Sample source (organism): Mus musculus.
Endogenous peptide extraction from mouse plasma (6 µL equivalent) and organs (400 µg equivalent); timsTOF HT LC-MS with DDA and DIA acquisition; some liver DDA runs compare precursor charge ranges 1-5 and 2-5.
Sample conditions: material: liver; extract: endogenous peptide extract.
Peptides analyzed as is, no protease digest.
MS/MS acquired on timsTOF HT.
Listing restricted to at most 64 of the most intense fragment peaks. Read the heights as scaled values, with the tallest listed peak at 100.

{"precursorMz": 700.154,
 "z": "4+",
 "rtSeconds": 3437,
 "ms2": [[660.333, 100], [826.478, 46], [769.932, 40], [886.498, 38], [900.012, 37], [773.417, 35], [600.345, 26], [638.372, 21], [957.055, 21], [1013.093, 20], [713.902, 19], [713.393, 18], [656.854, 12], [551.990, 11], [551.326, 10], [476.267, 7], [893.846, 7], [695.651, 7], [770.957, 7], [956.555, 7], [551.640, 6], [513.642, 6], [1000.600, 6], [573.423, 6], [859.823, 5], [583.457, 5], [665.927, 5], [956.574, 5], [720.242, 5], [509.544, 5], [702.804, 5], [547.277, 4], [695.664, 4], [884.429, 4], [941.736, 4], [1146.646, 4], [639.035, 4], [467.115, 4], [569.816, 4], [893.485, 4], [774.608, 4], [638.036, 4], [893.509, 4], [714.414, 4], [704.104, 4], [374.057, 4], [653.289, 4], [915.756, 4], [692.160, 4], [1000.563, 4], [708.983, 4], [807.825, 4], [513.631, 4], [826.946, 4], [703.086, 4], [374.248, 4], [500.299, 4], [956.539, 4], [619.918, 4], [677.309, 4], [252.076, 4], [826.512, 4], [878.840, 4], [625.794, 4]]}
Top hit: MRRNQLPTPAFLLLFLLLPRDATT
Confidence in the match: very likely
Modifications: none
Elemental formula: C129H213N35O32S
Theoretical neutral mass: 2796.5837 Da
Matched intensity: 63%
Bonds covered: 10 of 23
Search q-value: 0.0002
Order not shown by the fragments: M1-F11, P19-A22
Interpreted peaks:
y9++	500.299
b13+++	513.631
b14+++	551.326
b15+++	600.345
b16+++	638.036
b11++	656.854
y6+	660.333
precursor-H2O++++	695.651
b12++	713.393
b13++	769.932
y7+	773.417
b14++	826.478
b22+++	859.823
y8+	886.498
b23+++	893.509
b23+++ 13C	893.846
b15++	900.012
b16++	956.555
b17++	1013.093
y10+	1146.646